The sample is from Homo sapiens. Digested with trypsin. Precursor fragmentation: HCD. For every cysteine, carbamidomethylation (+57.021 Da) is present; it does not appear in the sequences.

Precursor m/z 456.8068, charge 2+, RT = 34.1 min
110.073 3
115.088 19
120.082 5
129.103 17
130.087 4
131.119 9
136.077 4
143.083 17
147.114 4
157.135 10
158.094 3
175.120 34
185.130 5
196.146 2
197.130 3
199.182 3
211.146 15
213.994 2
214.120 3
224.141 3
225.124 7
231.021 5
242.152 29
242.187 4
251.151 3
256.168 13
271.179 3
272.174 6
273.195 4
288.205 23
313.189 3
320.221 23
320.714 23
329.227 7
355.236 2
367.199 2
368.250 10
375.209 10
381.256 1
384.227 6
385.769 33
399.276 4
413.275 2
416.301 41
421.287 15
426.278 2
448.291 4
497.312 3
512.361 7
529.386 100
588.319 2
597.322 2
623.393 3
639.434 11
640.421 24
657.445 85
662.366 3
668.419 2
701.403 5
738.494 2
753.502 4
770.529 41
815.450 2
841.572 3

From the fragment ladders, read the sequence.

A neutral mass of 911.599 Da follows from the precursor at m/z 456.8068 with charge 2+.

y ladder from the C-terminus, baseline water + proton = 19.018:
y1 175.120: +156.102 = R
y2 288.205: +113.085 = L/I
y3 416.301: +128.096 = K
y4 529.386: +113.085 = L/I
y5 657.445: +128.059 = Q
y6 770.529: +113.084 = L/I
y7 841.572: +71.043 = A
MH+ exceeds the last y ion by 71.03, corresponding to A

The b series is read from the N-terminus and starts from a proton (1.007):
b2 143.083: +142.076 = perhaps A + A
b3 256.168: +113.085 = L/I
b4 384.227: +128.059 = Q
b5 497.312: +113.085 = L/I
b7 738.494: +241.182 = a gap, perhaps K + L/I
Remainder from the last b ion to MH+ minus water: 156.10 = R

Calculated mass 911.592 Da; matched peptide AALQLKLR. The masses do not tell L from I, so that choice is not read from the ladders.

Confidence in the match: 0.99
Peak labels: 175.120 y1 +R, 288.205 y2 +L, 416.301 y3 +K, 529.386 y4 +L, 657.445 y5 +Q, 329.227 y5++, 770.529 y6 +L, 385.769 y6++, 841.572 y7 +A, 421.287 y7++, 143.083 b2 +AA, 256.168 b3 +L, 384.227 b4 +Q, 497.312 b5 +L, 738.494 b7 +KL, 158.094 y1-NH3, 271.179 y2-NH3, 399.276 y3-NH3, 512.361 y4-NH3, 640.421 y5-NH3, 320.714 y5-NH3++, 753.502 y6-NH3, 367.199 b4-NH3, 115.088 a2, 448.291 parent-NH3++, 157.135 int(AL-CO), 185.130 int(AL), 242.152 int(LQ), 242.187 int(LK), 313.189 int(ALQ), 355.236 int(LQL)
Likely also present: VNINVPMK (2+), giving 147.114 y1, 214.120 b2, 375.209 y3, 588.319 y5, 701.403 y6, 815.450 y7